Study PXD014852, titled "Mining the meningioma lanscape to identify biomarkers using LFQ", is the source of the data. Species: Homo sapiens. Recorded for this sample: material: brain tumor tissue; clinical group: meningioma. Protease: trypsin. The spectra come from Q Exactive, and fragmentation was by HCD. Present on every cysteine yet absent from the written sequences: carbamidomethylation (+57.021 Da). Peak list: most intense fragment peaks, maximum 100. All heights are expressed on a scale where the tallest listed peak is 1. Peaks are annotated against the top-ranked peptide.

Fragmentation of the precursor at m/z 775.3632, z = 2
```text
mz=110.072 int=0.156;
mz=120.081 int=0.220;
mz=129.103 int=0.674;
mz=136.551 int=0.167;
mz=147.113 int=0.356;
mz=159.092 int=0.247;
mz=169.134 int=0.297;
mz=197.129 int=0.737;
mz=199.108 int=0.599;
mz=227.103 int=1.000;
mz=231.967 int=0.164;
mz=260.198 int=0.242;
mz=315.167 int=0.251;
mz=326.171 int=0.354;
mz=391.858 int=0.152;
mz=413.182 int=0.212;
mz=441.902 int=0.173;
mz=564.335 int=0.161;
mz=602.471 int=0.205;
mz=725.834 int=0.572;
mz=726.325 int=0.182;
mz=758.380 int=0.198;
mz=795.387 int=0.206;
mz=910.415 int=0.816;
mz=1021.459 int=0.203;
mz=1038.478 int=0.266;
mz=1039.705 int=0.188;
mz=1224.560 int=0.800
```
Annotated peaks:
m/z 147.113: y1+
m/z 260.198: y2+
m/z 795.387: y6+
m/z 910.415: y7+
m/z 1038.478: y8+
m/z 1224.560: y9+
m/z 725.834: y11++
m/z 197.129: b2+
m/z 326.171: b3+
m/z 129.103: y1-H2O+
m/z 1021.459: y8-NH3+
m/z 169.134: a2+
m/z 199.108: int PE-CO
m/z 227.103: int PE
m/z 413.182: int PEW
m/z 159.092: W immonium
Ranked matches:
* VPEWQDYDQEIK (confidence 99%)
PTMs: none | Calculated monoisotopic mass: 1548.7096 Da | Precursor mass error: +1.4 ppm | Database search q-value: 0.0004